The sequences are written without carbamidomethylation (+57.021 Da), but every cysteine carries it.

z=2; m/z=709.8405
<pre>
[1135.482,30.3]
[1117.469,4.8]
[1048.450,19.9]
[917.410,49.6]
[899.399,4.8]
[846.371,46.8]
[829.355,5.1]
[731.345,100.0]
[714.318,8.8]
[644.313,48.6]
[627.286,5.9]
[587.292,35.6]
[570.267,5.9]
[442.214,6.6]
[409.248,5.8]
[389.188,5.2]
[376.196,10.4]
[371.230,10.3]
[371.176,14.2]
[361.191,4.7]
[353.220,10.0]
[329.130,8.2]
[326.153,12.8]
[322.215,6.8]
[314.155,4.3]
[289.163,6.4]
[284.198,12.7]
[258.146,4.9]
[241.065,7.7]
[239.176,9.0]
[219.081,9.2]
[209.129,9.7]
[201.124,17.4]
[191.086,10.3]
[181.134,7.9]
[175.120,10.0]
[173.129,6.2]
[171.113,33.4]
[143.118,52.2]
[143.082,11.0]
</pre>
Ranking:
1) GILSMAN(deam)SGPNSNR	0.99
Modified residues: deamidation on N7
Error: +3.1 ppm
Matched intensity: 82%
Backbone bonds with an ion: 11 of 13
Protein: RING-type E3 ubiquitin-protein ligase PPIL2 (PPIL2, Q13356)
Measured neutral mass: 1417.666 Da
Fragment ions: 143.12 is a2 | 171.11 is b2 | 173.13 is internal LS-CO | 175.12 is y1 | 191.09 is internal SM-CO | 201.12 is internal LS | 219.08 is internal SM | 284.20 is b3 | 289.16 is y2 | 353.22 is b4-H2O | 371.23 is b4 | 376.20 is y3 | 570.27 is y5-NH3 | 587.29 is y5 | 627.29 is y6-NH3 | 644.31 is y6 | 714.32 is y7-NH3 | 731.35 is y7 | 846.37 is y8 | 899.40 is y9-H2O | 917.41 is y9 | 1048.45 is y10 | 1117.47 is y11-H2O | 1135.48 is y11

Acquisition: The sample was obtained from Homo sapiens. Proteolysis was carried out with trypsin. Dissociation method: HCD.